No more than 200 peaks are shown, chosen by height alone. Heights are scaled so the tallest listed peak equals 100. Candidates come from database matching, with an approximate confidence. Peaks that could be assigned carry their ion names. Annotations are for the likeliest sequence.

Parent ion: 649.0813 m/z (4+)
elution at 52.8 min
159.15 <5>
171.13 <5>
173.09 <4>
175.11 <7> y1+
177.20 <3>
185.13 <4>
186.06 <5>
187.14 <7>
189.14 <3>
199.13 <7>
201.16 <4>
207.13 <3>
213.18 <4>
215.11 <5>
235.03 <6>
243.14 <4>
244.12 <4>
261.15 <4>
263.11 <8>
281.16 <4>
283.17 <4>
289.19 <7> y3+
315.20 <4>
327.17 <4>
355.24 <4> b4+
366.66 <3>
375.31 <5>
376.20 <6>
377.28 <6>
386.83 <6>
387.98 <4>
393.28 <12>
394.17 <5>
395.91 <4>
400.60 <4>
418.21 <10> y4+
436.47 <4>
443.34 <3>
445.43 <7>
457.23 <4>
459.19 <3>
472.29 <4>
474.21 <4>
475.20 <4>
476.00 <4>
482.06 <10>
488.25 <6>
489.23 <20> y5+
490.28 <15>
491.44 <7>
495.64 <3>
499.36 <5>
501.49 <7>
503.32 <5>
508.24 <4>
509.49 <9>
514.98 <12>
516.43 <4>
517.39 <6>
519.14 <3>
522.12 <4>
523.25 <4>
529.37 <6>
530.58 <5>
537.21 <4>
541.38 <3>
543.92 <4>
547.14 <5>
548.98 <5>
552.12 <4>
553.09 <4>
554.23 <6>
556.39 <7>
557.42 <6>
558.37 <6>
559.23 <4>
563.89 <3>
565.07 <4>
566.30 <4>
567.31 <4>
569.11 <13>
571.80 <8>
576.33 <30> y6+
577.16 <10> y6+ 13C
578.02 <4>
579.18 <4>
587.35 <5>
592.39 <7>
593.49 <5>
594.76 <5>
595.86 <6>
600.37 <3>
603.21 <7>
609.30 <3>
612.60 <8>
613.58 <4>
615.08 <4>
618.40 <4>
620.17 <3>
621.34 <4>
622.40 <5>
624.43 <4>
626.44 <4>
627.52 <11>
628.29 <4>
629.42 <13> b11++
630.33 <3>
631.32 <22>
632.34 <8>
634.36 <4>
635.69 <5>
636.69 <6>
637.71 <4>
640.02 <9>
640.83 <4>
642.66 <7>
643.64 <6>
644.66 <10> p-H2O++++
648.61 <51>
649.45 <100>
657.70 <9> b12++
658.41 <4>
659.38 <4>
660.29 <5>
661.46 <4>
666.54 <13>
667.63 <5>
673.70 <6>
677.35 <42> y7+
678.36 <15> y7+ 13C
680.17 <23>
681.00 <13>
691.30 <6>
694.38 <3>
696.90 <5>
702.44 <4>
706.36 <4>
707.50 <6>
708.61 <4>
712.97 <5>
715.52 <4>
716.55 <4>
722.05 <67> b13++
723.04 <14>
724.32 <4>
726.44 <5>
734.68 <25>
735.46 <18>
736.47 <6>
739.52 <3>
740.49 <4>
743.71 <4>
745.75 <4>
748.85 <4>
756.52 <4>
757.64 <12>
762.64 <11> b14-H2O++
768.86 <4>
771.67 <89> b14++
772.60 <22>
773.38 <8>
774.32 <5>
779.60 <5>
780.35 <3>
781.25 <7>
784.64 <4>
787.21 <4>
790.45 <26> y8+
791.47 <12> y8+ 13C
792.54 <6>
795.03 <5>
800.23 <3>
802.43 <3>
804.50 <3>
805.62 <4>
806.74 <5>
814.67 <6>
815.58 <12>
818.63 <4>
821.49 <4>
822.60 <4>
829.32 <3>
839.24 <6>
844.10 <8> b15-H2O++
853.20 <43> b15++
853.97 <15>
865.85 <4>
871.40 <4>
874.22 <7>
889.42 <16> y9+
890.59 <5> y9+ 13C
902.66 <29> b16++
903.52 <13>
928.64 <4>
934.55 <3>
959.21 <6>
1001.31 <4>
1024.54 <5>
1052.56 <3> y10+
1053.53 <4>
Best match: PGSIKPHTYFEGQVYVLTSAEGGR
ID confidence: 99%
Elemental formula: C117H177N31O36
Error: -0.4 ppm
Matched intensity: 29%
Bonds covered: 13 of 23
Source protein: Elongation factor Tu (tuf, B8I5N8)
Species: Ruminiclostridium cellulolyticum
Residues whose order the peaks leave open: P1-I4, K5-E11

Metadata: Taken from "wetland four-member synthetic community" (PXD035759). Sample conditions: organism: Ruminiclostridium cellulolyticum + Desulfovibrio vulgaris + Methanospirillum hungatei + Methanosaeta concilii; strain: H10 + Hildenborough + JF-1 + GP6; material: cells (quad-culture cell pellet); medium: modified VM medium with 10 g/L cellulose. Proteins were subjected to digestion with trypsin. Mass spectrometer: LTQ Orbitrap Elite. Fragmentation method: HCD. Low-resolution MS/MS; allow 0.5 m/z on fragment masses.